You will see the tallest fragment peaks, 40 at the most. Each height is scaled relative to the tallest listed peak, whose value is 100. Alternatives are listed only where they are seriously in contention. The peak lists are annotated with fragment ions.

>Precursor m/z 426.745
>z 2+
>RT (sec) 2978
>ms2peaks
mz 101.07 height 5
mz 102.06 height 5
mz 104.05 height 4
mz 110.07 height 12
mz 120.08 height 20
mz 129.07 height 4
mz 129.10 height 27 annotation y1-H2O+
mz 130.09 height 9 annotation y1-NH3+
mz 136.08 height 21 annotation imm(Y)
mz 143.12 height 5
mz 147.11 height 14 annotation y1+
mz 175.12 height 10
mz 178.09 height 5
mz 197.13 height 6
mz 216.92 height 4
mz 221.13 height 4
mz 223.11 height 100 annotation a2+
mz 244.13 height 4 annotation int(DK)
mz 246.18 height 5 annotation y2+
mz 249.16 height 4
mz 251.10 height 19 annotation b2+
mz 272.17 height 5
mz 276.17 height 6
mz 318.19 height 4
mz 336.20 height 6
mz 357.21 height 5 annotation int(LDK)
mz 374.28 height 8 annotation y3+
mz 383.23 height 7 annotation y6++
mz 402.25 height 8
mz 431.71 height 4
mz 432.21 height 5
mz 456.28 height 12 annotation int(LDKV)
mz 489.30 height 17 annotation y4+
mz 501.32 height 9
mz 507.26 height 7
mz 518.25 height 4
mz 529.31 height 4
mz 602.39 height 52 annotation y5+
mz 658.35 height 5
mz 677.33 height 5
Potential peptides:
- SYLDKVK, 99%
PTMs: none
Theoretical neutral mass: 851.4753 Da
Cleavages seen: 6 of 6
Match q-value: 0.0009
Protein match: Keratin, type I cytoskeletal 18 (Krt18, P05784)
Location: 85-91
Taxon: Mus musculus
Measured neutral mass: 851.475 Da
Cleavage: one end was not made by the enzyme

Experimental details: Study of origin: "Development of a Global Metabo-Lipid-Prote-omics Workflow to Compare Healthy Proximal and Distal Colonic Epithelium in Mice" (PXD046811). Organism: Mus musculus. Conditions of this sample: genotype: wild type; health: healthy. Proteolysis: trypsin. Which instrument and fragmentation? Q Exactive HF-X and HCD.